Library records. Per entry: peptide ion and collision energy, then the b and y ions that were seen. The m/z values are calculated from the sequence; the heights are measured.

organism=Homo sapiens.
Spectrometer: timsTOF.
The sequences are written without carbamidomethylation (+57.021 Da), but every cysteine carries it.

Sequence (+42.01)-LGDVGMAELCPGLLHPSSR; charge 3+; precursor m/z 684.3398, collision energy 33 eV
328.150 999 b3
349.183 375 y3
427.219 392 b4
446.236 880 y4
482.272 704 y9++
484.240 568 b5
562.287 284 y10++
583.295 301 y5
615.281 482 b6
618.830 460 y11++
683.351 153 y12++
686.318 267 b7
696.379 494 y6
718.869 511 y13++
784.390 545 y14++
803.392 340 b15++
809.463 630 y7
812.900 710 y15++
815.360 511 b8
862.435 596 y16++
866.484 863 y8
919.948 721 y17++
948.459 482 y18++
963.537 380 y9
1123.568 204 y10
1355.633 216 b13

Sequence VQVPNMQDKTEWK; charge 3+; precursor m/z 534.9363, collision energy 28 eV
228.134 387 b2
327.203 161 b3
462.235 172 y3
533.255 202 y8++
563.282 195 y4
571.287 152 b10++
590.277 86 y9++
638.803 999 y10++
688.337 554 y11++
691.377 71 y5
752.367 109 y12++
934.463 118 y7
1065.503 157 y8
1179.546 90 y9
1276.599 168 y10

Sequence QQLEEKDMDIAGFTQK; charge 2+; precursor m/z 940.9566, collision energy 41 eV
651.346 999 y6
764.430 488 y7
871.416 931 b7
1010.498 681 y9
1253.620 670 y11
1511.705 431 y13
1606.742 386 b14

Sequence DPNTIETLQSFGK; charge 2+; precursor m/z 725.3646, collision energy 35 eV
213.087 489 b2
327.130 751 b3
351.203 565 y3
428.178 937 b4
438.235 475 y4
541.262 896 b5
566.293 324 y5
679.377 434 y6
780.425 999 y7
909.468 331 y8
1012.495 765 b9
1022.552 172 y9
1099.527 269 b10
1123.599 413 y10
1237.642 317 y11

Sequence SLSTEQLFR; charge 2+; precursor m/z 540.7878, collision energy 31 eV
288.155 283 b3
322.187 71 y2
389.203 104 b4
435.271 283 y3
518.246 204 b5
563.330 225 y4
646.304 135 b6
692.373 358 y5
793.420 385 y6
880.452 999 y7
906.457 214 b8

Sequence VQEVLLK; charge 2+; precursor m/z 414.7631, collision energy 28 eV
228.134 253 b2
260.197 195 y2
357.177 589 b3
373.281 324 y3
456.245 267 b4
472.349 348 y4
569.329 137 b5
601.392 635 y5
729.451 999 y6

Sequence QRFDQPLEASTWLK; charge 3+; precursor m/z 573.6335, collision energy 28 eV
338.164 488 b5++
386.690 735 b6++
443.233 903 b7++
446.276 655 y3
507.754 616 b8++
522.790 999 y9++
547.262 655 b4
634.356 855 y5
675.321 903 b5
705.393 983 y6
795.917 983 y13++
834.436 480 y7
885.458 927 b7
947.520 312 y8
1044.572 272 y9